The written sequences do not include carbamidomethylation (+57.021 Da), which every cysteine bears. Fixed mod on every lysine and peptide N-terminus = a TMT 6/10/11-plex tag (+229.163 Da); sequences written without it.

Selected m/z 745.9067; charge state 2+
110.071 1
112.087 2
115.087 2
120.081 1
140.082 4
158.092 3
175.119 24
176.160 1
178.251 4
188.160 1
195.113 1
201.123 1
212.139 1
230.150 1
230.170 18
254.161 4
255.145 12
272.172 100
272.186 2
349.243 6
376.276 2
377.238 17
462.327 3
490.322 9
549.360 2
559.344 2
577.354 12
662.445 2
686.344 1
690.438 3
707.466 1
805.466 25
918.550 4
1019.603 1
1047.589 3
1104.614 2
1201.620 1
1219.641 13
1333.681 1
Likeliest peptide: FLSLDLQ[+0.9840]GDPR (prob. 0.99)
Modified residues: deamidation on Q7 | Error: +0.6 ppm | Matched intensity: 92% | Bonds covered: 10 of 10 | Protein: Liver carboxylesterase 1 (CES1, P23141) | Protein positions: 303-313
Identified fragments: {"imm(R-NH3)": 112.087, "imm(F)": 120.081, "y1-NH3": 158.092, "y1": 175.119, "internal LS": 201.123, "tag ion": 230.170, "y2-H2O": 254.161, "y2-NH3": 255.145, "y2": 272.172, "a1": 349.243, "b1": 377.238, "a2": 462.327, "b2": 490.322, "a3": 549.360, "b3-H2O": 559.344, "b3": 577.354, "a4": 662.445, "y6": 686.344, "b4": 690.438, "b5": 805.466, "b6": 918.550, "a7": 1019.603, "b7": 1047.589, "b8": 1104.614, "b9-H2O": 1201.620, "b9": 1219.641}

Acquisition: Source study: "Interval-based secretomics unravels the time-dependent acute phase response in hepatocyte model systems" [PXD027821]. Sample source (organism): Homo sapiens. Digestion: trypsin. Acquisition was done on Q Exactive.